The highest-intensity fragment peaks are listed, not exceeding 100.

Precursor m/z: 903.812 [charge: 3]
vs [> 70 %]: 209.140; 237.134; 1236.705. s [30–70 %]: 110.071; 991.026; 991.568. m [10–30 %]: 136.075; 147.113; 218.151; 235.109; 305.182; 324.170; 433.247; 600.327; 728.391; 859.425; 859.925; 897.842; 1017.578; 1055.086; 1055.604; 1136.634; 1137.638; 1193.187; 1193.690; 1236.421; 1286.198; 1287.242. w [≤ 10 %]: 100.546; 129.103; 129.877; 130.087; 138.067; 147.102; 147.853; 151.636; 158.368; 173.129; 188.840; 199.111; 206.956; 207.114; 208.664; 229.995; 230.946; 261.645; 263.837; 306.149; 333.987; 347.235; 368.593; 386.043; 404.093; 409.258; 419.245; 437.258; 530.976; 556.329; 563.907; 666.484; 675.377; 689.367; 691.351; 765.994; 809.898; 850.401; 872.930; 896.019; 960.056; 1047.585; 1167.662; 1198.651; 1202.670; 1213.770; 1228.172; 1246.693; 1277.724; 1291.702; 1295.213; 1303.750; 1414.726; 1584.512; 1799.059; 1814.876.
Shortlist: {"HVSLYQPQLATRPWIQDIEGASAK picked at isotope +1": "90%"}
Mods: none | Calculated mass: 2707.4082 Da | Protein: Semaphorin-4B (SEMA4B, Q9NPR2) | Location: 552-575 | Precursor neutral mass: 2708.414 Da (M+1 peak) | Residues the ladder does not order: P7-D17, I18-E19, G20-A21
Identified fragments: {"110.07": "immonium H", "129.10": "y_1-H2O+", "130.09": "y_1-NH3+", "136.08": "immonium Y", "147.11": "y_1+", "209.14": "a_2+", "218.15": "y_2+", "237.13": "b_2+", "305.18": "y_3+", "324.17": "b_3+", "409.26": "a_4+", "419.25": "b_4-H2O+", "433.25": "y_5+", "437.26": "b_4+", "600.33": "b_5+", "675.38": "y_7+", "689.37": "b_12-NH3++", "728.39": "b_6+", "991.03": "y_18++", "1055.09": "y_19++", "1286.20": "y_23++"}

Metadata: Taxon: Homo sapiens. Proteolysis: trypsin. Spectra were acquired by HCD fragmentation.